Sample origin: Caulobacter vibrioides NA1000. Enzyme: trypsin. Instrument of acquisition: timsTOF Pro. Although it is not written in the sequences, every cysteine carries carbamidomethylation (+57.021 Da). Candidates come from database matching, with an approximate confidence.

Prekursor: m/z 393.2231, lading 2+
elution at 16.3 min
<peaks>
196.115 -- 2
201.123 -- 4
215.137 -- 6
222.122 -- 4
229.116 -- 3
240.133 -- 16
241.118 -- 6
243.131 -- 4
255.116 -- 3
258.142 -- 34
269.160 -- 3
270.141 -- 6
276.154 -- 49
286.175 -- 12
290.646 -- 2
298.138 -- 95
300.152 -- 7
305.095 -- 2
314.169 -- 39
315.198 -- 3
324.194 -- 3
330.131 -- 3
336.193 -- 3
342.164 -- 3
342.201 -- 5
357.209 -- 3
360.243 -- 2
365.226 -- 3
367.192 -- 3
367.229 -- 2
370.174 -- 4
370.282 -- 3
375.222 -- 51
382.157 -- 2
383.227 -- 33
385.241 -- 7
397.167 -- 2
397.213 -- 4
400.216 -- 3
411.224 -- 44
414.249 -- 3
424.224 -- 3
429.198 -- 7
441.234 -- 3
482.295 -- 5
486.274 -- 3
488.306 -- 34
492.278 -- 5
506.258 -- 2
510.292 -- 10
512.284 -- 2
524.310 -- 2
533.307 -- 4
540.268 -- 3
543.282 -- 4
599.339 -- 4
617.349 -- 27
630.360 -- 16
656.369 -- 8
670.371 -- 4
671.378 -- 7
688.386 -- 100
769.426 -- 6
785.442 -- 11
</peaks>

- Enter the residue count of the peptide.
  It has 7 residues.

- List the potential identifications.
  PAEIVEK [confident, 99%]

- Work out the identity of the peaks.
  y2 276.154, y3 375.222, y4 488.306, y5 617.349, y6 688.386, b3 298.138, b4 411.224, b5 510.292, y2-H2O 258.142, y3-H2O 357.209, y5-H2O 599.339, y6-H2O 670.371, b5-H2O 492.278, a3 270.141, a4 383.227, a5 482.295, prec 785.442, int VE-CO 201.123, int EI-CO 215.137, int VE 229.116, int EI 243.131, int AEI 314.169, int EIV 342.201

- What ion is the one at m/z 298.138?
  Assignment for m/z 298.138: b3, i.e. the first 3 residues (PAE), charge 1+.